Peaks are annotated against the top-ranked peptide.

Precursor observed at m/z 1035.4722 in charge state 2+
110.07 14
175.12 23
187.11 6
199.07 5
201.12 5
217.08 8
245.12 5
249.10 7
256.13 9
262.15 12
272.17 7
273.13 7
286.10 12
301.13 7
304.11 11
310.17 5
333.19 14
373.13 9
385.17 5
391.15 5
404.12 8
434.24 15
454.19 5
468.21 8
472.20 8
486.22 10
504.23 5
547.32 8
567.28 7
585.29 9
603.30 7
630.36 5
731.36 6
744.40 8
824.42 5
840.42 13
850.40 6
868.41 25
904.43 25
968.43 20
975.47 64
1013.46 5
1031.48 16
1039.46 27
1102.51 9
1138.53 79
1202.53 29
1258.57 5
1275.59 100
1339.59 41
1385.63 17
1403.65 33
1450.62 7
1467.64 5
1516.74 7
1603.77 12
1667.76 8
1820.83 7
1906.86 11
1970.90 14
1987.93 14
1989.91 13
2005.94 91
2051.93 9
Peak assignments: 110.07 -> Imm-H; 175.12 -> y1; 187.11 -> b2; 245.12 -> y2-17; 256.13 -> b3-18; 262.15 -> y2; 286.10 -> internal-SSE-18; 304.11 -> internal-SSE; 333.19 -> y3; 385.17 -> b4-18; 391.15 -> internal-SSES; 434.24 -> y4; 472.20 -> b5-18; 547.32 -> y5; 585.29 -> b6-18; 603.30 -> b6; 731.36 -> b7; 744.40 -> y7-64; 840.42 -> a8; 850.40 -> b8-18; 868.41 -> b8; 904.43 -> y8-64; 968.43 -> y8; 975.47 -> y9-64; 1013.46 -> b9-18; 1031.48 -> b9; 1039.46 -> y9; 1102.51 -> b10; 1138.53 -> y10-64; 1202.53 -> y10; 1275.59 -> y11-64; 1339.59 -> y11; 1403.65 -> y12-64; 1450.62 -> y12-17; 1467.64 -> y12; 1516.74 -> y13-64; 1603.77 -> y14-64; 1667.76 -> y14; 1906.86 -> y17-64
Proposed peptides:
1) VSSESLQHYAC[Carbamidomethyl]NM[Oxidation]LTASR 0.99
Elemental formula: C84H136N26O31S2
Theoretical neutral mass: 2068.9306 Da
Precursor mass error: -0.4 ppm
Observed mass: 2068.930 Da

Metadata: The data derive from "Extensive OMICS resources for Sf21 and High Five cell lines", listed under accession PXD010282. Species listed for the study: Spodoptera frugiperda and Trichoplusia ni. Sample conditions: strain: Sf21; material: cells; extract: tryptic peptides, high pH reversed-phase prefractionated; method: MaxQuant Andromeda peak list, HCD FTMS. Protease used: trypsin. These are deconvoluted peaks, so an ion of higher charge, the precursor included, can appear at its 1+ m/z.